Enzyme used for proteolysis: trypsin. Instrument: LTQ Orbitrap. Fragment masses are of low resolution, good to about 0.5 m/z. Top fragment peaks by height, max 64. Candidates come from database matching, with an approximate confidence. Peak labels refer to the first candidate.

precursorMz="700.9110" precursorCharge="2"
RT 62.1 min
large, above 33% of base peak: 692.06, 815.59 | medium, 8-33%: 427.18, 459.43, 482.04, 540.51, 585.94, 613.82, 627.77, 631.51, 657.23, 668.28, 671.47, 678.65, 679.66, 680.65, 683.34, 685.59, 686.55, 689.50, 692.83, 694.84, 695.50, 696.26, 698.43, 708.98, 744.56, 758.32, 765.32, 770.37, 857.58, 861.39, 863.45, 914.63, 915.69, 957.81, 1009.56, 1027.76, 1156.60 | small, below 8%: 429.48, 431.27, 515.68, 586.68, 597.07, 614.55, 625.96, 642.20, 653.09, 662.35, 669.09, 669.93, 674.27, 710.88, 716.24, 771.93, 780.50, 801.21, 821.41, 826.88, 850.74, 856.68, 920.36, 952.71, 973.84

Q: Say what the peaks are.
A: 431.27 [y4], 631.51 [y6 +SL], 744.56 [y7 +L], 815.59 [y8 +A], 914.63 [y9 +V], 1027.76 [y10 +L], 1156.60 [y11 +E], 657.23 [b6], 770.37 [b7 +L], 857.58 [b8 +S], 614.55 [y6-17], 952.71 [b9-18], 459.43 [a4], 692.06 [parent-18(2+)], 915.69 [y9 M+1]

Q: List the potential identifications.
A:
#1 FPELVALSLLGNK, 99%

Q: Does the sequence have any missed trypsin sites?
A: None were missed.

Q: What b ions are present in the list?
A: b6, b7 and b8.

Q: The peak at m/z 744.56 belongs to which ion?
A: The peak at m/z 744.56 is the ion y7, which here means the last 7 residues (LSLLGNK), charge 1+.